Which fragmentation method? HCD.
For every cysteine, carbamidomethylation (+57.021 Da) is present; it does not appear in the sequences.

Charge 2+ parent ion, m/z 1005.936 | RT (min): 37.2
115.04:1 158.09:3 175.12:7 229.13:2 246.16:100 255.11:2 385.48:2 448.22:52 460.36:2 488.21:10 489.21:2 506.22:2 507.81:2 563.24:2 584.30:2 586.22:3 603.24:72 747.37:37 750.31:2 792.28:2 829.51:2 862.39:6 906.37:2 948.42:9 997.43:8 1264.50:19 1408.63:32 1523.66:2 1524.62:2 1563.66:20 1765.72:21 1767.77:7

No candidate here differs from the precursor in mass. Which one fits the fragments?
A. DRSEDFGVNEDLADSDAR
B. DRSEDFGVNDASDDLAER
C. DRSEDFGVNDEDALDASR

Answer: A

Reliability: very strong, 99%
Fragment matches: 246.16 = y2 | 603.24 = b5 | 448.22 = y4 | 747.37 = y7 | 1408.63 = y13 | 1765.72 = b16 | 1563.66 = b14 | 1264.50 = b11 | 488.21 = b4 | 948.42 = y17 2+ | 997.43 = p-NH3 2+ | 175.12 = y1 | 862.39 = y8 | 586.22 = b5-NH3 | 158.09 = y1-NH3 | 1523.66 = y14 | 229.13 = y2-NH3 | 255.11 = b2-NH3 | 563.24 = y5 | 750.31 = b6